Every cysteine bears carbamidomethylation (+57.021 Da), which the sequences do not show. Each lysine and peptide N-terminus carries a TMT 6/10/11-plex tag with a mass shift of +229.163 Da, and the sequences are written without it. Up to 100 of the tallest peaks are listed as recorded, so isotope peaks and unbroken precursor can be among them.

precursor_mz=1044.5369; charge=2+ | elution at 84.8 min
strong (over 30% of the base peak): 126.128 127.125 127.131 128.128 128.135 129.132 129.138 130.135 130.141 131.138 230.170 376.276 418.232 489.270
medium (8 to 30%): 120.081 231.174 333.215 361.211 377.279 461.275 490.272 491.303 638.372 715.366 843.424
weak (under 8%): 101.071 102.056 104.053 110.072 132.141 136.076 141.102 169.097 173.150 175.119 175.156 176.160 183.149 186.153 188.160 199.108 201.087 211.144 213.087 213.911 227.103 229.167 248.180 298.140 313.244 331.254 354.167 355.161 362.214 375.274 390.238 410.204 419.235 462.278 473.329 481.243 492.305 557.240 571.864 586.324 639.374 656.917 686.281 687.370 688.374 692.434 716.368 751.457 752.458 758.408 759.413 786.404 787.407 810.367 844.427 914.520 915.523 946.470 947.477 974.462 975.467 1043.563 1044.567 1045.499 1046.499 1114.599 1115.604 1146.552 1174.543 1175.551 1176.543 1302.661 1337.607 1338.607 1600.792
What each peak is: 230.170 (cleaved tag), 127.125 (reporter ion), 131.138 (reporter ion), 129.138 (reporter ion), 129.132 (reporter ion), 126.128 (reporter ion), 376.276 (y1), 128.135 (reporter ion), 130.141 (reporter ion), 128.128 (reporter ion), 130.135 (reporter ion), 418.232 (b2), 489.270 (b3), 127.131 (reporter ion), 461.275 (a3), 361.211 (b1), 715.366 (b5), 333.215 (a1), 843.424 (b7), 638.372 (y3), 491.303 (y2), 377.279 (y1 isotope), 490.272 (b3 isotope), 231.174 (cleaved tag isotope), 120.081 (imm. F), 136.076 (imm. Y), 227.103 (internal PE), 462.278 (a3 isotope), 751.457 (y4), 419.235 (b2 isotope), 974.462 (b8), 1174.543 (b10), 298.140 (internal APE), 687.370 (a5), 914.520 (y5), 844.427 (b7 isotope), 716.368 (b5 isotope), 1175.551 (b10 isotope), 355.161 (internal GAPE), 915.523 (y5 isotope), 786.404 (b6), 639.374 (y3 isotope), 199.108 (internal PE-CO), 390.238 (a2), 201.087 (internal EA), 975.467 (b8 isotope), 752.458 (y4 isotope), 1114.599 (y7), 362.214 (b1 isotope), 104.053 (imm. M), 102.056 (imm. E), 132.141 (reporter ion isotope), 688.374 (a5 isotope), 557.240 (internal PEAGMA), 169.097 (internal AP), 141.102 (internal AP-CO), 492.305 (y2 isotope), 758.408 (a6), 946.470 (a8), 1146.552 (a10), 787.407 (b6 isotope), 1337.607 (b11), 586.324 (b4), 1115.604 (y7 isotope), 947.477 (a8 isotope), 1338.607 (b11 isotope), 1302.661 (y9), 759.413 (a6 isotope)
Possible identities:
#1 MGAPEAGMAEYLFDK (confidence 99%)
Mods: only the fixed ones
Formula: C88[13C]8H148N18[15N]2O27S2
Share of listed intensity explained: 91%
Bond coverage: 13 of 14
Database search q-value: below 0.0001
From protein: Ferritin heavy chain (Fth1, P09528)
Location: 159-173
Protein's organism: Mus musculus
Observed mass: 2087.059 Da

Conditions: The sample analysed here came from Mus musculus. Protease used: trypsin. Acquisition was done on Q Exactive HF.